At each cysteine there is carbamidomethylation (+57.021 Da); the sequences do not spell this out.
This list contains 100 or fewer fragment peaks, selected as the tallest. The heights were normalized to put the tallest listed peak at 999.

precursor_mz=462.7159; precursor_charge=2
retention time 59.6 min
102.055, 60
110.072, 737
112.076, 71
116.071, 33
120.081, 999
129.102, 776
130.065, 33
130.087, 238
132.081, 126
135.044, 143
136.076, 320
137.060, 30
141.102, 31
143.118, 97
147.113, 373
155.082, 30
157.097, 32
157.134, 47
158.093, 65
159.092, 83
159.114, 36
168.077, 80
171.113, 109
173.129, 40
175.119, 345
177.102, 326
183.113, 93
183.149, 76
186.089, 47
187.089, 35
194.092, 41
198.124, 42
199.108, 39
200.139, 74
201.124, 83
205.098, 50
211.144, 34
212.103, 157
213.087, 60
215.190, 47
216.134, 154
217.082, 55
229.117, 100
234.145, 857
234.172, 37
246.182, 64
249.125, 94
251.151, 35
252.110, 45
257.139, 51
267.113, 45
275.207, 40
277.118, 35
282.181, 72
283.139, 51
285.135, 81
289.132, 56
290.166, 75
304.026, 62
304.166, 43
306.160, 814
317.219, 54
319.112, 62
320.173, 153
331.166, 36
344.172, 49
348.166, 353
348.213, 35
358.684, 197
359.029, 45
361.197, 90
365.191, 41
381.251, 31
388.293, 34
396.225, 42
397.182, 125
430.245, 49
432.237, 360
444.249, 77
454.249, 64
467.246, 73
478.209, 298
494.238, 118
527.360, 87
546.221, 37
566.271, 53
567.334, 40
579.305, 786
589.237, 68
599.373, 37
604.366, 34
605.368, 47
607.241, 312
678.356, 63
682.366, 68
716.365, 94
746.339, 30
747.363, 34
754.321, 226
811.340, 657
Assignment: LGFEGDMR [99%]
PTMs: none | Molecular formula: C39H61N11O13S | Mass error: +0.2 ppm | Share of listed intensity explained: 27% | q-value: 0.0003 | From protein: GTP cyclohydrolase-2 (ribA, A0AAI8QH41) | Protein positions: 124-131 | Measured neutral mass: 923.417 Da | Residues whose order the peaks leave open: F3-E4, G5-D6
Fragment matches: 175.119 = y1 | 306.160 = y2 | 478.209 = y4 | 754.321 = y6 | 811.340 = y7 | 171.113 = b2 | 158.093 = y1-NH3 | 289.132 = y2-NH3 | 589.237 = y5-H2O | 143.118 = a2 | 102.055 = imm E | 120.081 = imm F
Looks chimeric with: HNIEIVDIAHAR/3 at m/z 463.25, with 252.110 = b2 | 365.191 = b3 | 454.249 = y4 | 494.238 = b4 | 567.334 = y5 | 682.366 = y6

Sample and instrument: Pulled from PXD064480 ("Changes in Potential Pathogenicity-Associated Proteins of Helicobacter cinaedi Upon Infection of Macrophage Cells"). Source species: Helicobacter cinaedi CCUG 18818 = ATCC BAA-847. Bacterial cells lysed in SDS/urea, reduced with DTT, alkylated with iodoacetamide, trypsin digested, StageTip desalted; nanoLC on 50 cm C18 column, Q Exactive HF-X DDA top-15 HCD; Mascot and X! Tandem search. Conditions of this sample: strain: ATCC BAA-847. The proteins had been digested by trypsin.